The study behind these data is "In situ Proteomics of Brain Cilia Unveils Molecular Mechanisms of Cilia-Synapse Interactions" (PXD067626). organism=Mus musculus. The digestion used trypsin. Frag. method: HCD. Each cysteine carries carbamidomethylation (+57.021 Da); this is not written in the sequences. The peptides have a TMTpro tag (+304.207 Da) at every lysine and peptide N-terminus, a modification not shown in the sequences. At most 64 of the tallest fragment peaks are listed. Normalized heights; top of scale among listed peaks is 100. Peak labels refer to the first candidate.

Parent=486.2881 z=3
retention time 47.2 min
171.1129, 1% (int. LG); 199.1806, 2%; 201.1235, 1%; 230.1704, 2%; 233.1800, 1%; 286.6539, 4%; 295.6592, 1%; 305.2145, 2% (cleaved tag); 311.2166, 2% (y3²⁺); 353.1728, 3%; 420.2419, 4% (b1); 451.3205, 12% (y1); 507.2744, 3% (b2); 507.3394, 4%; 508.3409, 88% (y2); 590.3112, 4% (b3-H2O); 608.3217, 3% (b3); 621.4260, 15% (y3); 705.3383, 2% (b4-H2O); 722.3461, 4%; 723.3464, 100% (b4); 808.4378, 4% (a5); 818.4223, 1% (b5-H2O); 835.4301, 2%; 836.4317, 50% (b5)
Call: DSTDLLGK (0.99)
PTMs: only the fixed ones | Elemental formula: C51[13C]14H111N11[15N]4O21 | Precursor error: -0.4 ppm | Share of listed intensity explained: 93% | Bond coverage: 7 of 7 | From protein: Calcium/calmodulin-dependent protein kinase type IV (Camk4, P08414) | Measured neutral mass: 1455.842 Da